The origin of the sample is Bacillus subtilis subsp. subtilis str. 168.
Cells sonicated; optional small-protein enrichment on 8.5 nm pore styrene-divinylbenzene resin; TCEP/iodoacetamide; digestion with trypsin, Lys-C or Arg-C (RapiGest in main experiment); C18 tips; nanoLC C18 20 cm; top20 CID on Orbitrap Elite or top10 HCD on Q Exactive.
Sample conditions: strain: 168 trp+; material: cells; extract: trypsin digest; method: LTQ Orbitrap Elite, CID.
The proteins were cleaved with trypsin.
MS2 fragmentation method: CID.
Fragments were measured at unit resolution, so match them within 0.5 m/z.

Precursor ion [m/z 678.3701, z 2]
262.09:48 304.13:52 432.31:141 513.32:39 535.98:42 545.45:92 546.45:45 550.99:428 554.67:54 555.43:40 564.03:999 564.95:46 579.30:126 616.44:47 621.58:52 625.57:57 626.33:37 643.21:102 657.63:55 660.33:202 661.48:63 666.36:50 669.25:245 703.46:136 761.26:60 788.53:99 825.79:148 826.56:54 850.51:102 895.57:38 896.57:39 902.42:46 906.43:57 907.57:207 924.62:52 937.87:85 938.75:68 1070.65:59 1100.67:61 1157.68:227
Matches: {"VVSYGFSALGLSR": "99%"}
Mods: none
Elemental formula: C62H98N16O18
Theoretical neutral mass: 1354.7245 Da
Error: +0.8 ppm
Share of listed intensity explained: 34%
Bonds covered: 9 of 12
Species: Bacillus subtilis
Residues whose order the peaks leave open: G10-L11, S12-R13
Annotated peaks: 669.25 is prec-H2O++, 1157.68 is y11, 907.57 is y9, 432.31 is y4, 703.46 is y7, 579.30 is y11++, 850.51 is y8, 545.45 is y5, 1070.65 is y10, 924.62 is b9, 262.09 is y2, 616.44 is y6, 535.98 is y10++, 896.57 is a9